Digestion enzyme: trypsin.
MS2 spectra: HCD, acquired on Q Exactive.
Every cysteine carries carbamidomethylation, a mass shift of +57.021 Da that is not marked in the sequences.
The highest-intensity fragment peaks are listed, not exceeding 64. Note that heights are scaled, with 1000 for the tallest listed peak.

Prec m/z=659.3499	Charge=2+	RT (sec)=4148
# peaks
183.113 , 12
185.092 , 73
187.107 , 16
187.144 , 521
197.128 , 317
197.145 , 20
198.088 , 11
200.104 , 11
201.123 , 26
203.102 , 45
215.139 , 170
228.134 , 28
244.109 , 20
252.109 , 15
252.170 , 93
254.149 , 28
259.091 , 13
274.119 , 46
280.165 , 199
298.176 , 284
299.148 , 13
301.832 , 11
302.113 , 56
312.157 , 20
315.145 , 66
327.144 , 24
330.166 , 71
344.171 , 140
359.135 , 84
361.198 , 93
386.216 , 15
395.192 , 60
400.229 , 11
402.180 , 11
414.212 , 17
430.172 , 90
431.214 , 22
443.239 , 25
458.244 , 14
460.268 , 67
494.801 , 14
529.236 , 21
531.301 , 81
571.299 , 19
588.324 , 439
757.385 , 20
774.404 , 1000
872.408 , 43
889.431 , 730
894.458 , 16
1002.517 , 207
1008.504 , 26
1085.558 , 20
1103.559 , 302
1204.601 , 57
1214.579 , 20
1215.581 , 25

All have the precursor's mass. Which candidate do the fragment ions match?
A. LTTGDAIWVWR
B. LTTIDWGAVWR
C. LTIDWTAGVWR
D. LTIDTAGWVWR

B

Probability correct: 99%
Identified fragments:
TT-H2O internal	185.092
a2	187.144
b2-H2O	197.128
TT internal	203.102
b2	215.139
GAV internal	228.134
WG internal	244.109
DW-CO internal	274.119
b3-H2O	298.176
DW internal	302.113
TID-H2O internal	312.157
WGA internal	315.145
TID internal	330.166
y2-NH3	344.171
DWG internal	359.135
y2	361.198
WGAV internal	414.212
DWGA internal	430.172
TTID internal	431.214
y3-NH3	443.239
y3	460.268
y4	531.301
y5-NH3	571.299
y5	588.324
y6-NH3	757.385
y6	774.404
y7-NH3	872.408
y7	889.431
y8	1002.517
y9-H2O	1085.558
y9	1103.559
y10	1204.601